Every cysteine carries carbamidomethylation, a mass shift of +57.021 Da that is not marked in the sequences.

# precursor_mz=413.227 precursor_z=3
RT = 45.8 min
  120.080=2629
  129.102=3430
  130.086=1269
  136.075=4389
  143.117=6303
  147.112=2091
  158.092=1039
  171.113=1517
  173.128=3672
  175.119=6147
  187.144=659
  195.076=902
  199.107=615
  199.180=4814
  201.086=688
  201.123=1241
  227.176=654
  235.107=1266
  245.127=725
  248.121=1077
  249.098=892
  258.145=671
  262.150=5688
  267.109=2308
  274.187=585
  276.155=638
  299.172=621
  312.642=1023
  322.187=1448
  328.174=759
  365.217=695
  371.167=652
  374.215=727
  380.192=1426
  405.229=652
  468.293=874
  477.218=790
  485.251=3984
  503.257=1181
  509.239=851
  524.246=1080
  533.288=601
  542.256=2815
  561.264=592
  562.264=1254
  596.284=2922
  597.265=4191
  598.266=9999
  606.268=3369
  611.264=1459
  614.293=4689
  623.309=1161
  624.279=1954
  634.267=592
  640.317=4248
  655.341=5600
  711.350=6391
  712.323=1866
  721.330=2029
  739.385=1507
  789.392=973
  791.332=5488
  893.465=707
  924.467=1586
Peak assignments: y1 = 175.119; y3 = 374.215; y4 = 503.257; y5 = 640.317; y6 = 739.385; y8 = 924.467; b2 = 201.123; y1-NH3 = 158.092; y4-H2O = 485.251; a2 = 173.128
Possible peptides:
- SLIGQVHEAQR (99%)
PTMs: none
Elemental formula: C52H88N18O17
Intensity explained: 18%
Bond coverage: 7 of 10
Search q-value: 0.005
Source protein: Hemocyanin C-terminal domain-containing protein (g.447, A0A1B6GMZ9)
Location: 30-40
Residues the ladder does not order: S1-L2, G4-Q5, A9-Q10

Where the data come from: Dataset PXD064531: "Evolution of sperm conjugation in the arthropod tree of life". Recorded for this sample: organism: Cuerna striata; material: spermatostyles (pooled from several males); extract: SDS-PAGE gel slice, in-gel tryptic digest; fraction: gel slice 2. Digestion enzyme: trypsin. MS/MS acquired on Orbitrap Fusion Lumos.